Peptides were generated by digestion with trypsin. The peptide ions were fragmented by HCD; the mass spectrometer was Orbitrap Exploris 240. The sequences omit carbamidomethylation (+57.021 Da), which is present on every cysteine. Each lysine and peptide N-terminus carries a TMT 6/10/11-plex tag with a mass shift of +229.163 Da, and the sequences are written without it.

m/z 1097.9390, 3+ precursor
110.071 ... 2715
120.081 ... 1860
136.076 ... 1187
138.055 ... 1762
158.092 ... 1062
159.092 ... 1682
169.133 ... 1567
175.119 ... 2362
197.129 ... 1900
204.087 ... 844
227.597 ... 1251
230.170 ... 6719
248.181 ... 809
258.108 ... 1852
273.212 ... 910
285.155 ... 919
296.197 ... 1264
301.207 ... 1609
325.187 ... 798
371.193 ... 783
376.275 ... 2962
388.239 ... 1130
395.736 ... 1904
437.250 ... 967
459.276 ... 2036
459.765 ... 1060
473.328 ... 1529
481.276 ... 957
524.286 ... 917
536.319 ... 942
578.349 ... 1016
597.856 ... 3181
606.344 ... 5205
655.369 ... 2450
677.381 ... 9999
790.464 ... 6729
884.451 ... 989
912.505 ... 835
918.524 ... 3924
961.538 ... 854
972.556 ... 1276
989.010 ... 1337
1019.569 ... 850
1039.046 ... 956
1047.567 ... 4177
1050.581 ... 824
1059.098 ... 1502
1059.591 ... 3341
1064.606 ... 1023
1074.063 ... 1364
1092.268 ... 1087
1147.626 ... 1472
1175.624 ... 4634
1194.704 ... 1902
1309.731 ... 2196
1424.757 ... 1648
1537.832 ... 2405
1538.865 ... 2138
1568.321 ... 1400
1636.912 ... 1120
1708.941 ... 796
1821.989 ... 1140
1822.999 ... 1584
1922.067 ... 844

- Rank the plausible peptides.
  ASAFALQEQPVVNAVIDDATKEVVYR
Confidence in the match: high, 99%

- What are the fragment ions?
  175.119 is y1, 437.250 is y3, 536.319 is y4, 1194.704 is y8, 597.856 is y8(2+), 1309.731 is y9, 655.369 is y9(2+), 1424.757 is y10, 1537.832 is y11, 1636.912 is y12, 1821.989 is y14, 1059.098 is y17(2+), 301.207 is b1, 388.239 is b2, 459.276 is b3, 606.344 is b4, 677.381 is b5, 790.464 is b6, 918.524 is b7, 1047.567 is b8, 1175.624 is b9, 158.092 is y1-17, 1050.581 is y17-17(2+), 273.212 is a1, 578.349 is a4, 1019.569 is a8, 1147.626 is a9, 1092.268 is parent-17(3+), 169.133 is int(PV-28), 197.129 is int(PV), 258.108 is int(QE), 285.155 is int(VNA), 296.197 is int(PVV), 325.187 is int(QPV), 371.193 is int(LQE), 481.276 is int(PVVNA), 120.081 is imm(F), 136.076 is imm(Y), 230.170 is intact tag, 1059.591 is y17(2+) isotope, 1822.999 is y14 isotope

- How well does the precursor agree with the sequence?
  Error in ppm: +1.1 (calculated m/z 1097.9378).